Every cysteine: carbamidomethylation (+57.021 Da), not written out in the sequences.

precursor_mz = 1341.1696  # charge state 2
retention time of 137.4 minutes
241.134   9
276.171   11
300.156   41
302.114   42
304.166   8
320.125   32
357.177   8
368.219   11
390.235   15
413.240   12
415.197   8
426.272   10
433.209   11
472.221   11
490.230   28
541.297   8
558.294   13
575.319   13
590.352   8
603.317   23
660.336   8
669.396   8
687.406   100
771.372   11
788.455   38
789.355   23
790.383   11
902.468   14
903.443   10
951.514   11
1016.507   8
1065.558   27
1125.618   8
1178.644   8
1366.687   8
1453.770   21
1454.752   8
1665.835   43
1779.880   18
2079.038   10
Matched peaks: 390.235 = y3, 590.352 = y5, 687.406 = y6, 788.455 = y7, 951.514 = y8, 1065.558 = y9, 1178.644 = y10, 1453.770 = y13, 1665.835 = y15, 1779.880 = y16, 2079.038 = y19, 300.156 = b3, 490.230 = b4, 603.317 = b5, 660.336 = b6, 902.468 = b8, 1016.507 = b9, 669.396 = y6-H2O, 472.221 = b4-H2O, 771.372 = b7-H2O, 575.319 = a5, 276.171 = int(W(kyn)I-CO), 302.114 = int(EW(kyn)-H2O), 304.166 = int(W(kyn)I), 320.125 = int(EW(kyn)), 357.177 = int(EIN), 413.240 = int(IGEI), 415.197 = int(LEW(kyn)-H2O), 426.272 = int(PSLK), 433.209 = int(LEW(kyn)), 541.297 = int(PSLKD)
Match: GLEW(kyn)IGEINPDSSTINYTPSLKDK
Probability correct: 0.90
Modifications: oxidation to kynurenine on W4
Monoisotopic mass: 2680.3232 Da
Intensity explained: 86%
Backbone bonds with an ion: 14 of 23
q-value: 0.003
Observed mass: 2680.325 Da
Residues whose order the peaks leave open: G1-E3, E7-I8, P10-D11, S12-T14, S20-L21, K22-K24

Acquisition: Peptides were generated by digestion with trypsin. Tandem mass spectra were obtained on Q Exactive HF by means of HCD fragmentation.